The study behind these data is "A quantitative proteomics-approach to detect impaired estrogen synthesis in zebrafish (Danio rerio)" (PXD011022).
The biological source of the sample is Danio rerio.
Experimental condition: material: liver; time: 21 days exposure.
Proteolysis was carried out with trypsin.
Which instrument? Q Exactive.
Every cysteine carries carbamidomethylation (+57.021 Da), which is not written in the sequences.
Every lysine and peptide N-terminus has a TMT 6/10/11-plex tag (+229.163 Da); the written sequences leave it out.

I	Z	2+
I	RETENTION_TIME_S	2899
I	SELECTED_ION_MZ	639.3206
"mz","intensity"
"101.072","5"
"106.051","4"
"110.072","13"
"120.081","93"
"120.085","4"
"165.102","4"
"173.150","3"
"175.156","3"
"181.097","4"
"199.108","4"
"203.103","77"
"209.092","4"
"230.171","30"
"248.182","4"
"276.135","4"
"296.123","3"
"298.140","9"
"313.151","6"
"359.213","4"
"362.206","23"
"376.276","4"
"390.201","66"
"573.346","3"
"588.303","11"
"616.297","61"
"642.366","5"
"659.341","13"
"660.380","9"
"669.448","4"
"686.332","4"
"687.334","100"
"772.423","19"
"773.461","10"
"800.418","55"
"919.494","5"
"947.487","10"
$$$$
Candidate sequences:
- CPEALFQPS (prob. 0.99)
Molecular formula: C54[13C]4H89N12[15N]O17S
Calculated mass: 1276.6325 Da
Precursor neutral mass: 1276.627 Da
Peptide ends: one end was not made by the enzyme
Residues the ladder does not order: P2-E3
Assigned peaks: 687.334 (b4), 120.081 (Imm-F), 203.103 (y2), 390.201 (b1), 616.297 (b3), 800.418 (b5), 230.171 (tag ion), 362.206 (a1), 772.423 (a5), 659.341 (a4), 588.303 (a3), 947.487 (b6), 298.140 (internal-PEA), 313.151 (y3-H2O), 101.072 (Imm-Q), 919.494 (a6), 276.135 (internal-FQ), 106.051 (y1)